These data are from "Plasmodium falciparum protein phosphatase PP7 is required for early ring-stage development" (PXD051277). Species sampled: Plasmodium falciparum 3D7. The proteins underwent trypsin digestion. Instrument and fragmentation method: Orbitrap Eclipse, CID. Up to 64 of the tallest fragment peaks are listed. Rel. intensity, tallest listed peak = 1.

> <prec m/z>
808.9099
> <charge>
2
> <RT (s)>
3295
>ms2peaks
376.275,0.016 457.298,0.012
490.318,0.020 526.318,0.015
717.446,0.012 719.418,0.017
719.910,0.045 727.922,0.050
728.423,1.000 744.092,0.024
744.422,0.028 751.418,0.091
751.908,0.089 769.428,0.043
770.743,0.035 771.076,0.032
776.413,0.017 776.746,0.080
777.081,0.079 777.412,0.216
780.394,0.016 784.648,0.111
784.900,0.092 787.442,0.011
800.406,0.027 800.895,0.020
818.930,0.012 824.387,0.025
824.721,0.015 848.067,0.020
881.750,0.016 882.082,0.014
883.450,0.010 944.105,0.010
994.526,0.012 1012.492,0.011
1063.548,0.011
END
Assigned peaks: 376.275 [y_1]; 490.318 [y_2]; 717.446 [y_4]; 457.298 [b_2]; 526.318 [b_3-H3PO4]; 800.406 [precursor-NH3 2+]
Peptide call: [TMT6plex]-NIS[Phospho]M[Oxidation]ENINK[TMT6plex] (0.90)
Monoisotopic mass: 1615.8047 Da
Error: +0.4 ppm
Matched intensity: 4%
Source protein: Uncharacterized protein (PF3D7_1134300, Q8II21)
Protein positions: 1811-1819
Organism: Plasmodium falciparum
Measured neutral mass: 1615.805 Da